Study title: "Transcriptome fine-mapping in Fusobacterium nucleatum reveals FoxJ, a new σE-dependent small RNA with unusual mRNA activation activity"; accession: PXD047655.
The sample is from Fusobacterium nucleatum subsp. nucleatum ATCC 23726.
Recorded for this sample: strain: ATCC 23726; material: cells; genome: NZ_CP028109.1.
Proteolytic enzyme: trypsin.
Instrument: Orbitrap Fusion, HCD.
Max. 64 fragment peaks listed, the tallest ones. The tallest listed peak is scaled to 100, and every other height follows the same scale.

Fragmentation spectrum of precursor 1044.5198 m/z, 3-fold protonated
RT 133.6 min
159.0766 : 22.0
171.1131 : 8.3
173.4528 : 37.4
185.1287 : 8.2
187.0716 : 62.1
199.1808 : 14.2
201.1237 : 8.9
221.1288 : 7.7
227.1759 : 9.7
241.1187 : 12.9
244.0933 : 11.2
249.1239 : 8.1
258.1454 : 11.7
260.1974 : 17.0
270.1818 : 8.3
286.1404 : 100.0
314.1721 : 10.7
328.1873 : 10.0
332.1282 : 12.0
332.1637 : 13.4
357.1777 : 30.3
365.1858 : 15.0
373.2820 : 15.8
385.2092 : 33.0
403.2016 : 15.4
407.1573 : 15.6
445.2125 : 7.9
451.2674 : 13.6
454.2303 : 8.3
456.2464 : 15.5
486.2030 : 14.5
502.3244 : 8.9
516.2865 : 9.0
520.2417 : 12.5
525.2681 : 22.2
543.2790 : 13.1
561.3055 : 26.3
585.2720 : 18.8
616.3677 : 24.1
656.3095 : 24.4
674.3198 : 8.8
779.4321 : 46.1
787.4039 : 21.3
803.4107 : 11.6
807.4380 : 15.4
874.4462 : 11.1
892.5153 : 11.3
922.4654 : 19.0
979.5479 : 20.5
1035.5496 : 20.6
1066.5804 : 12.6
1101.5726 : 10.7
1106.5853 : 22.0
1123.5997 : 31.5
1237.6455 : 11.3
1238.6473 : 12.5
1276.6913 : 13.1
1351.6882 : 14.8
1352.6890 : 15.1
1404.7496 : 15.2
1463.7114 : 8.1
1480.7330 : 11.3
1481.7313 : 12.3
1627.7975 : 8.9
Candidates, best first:
#1 DAVVASMIIAEMATTFENNGSSIYNEIIK (high, 99%)
Mods: none
Calculated mass: 3130.5203 Da
Share of listed intensity explained: 75%
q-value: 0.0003
Precursor neutral mass: 3130.538 Da
Explained peaks:
159.0766 a2
171.1131 internal AV
185.1287 internal IA
187.0716 b2
199.1808 internal II-CO
201.1237 internal SI
221.1288 internal TF-CO
227.1759 internal II
244.0933 internal EN
249.1239 internal TF
258.1454 a3
260.1974 y2
270.1818 internal AVV
286.1404 b3
314.1721 internal IAE
332.1282 internal AEM
332.1637 internal SMI
357.1777 internal NEI
373.2820 y3
385.2092 b4
403.2016 internal ASMI
407.1573 internal YNE
445.2125 internal IAEM
456.2464 b5
502.3244 y4
520.2417 internal IYNE
525.2681 b6-H2O
543.2790 b6
616.3677 y5
656.3095 b7-H2O
674.3198 b7
779.4321 y6
787.4039 b8
892.5153 y7
979.5479 y8
1066.5804 y9
1106.5853 y10-NH3
1123.5997 y10
1237.6455 y11
1238.6473 y11 iso1
1351.6882 y12
1352.6890 y12 iso1
1463.7114 y13-NH3
1480.7330 y13
1481.7313 y13 iso1
1627.7975 y14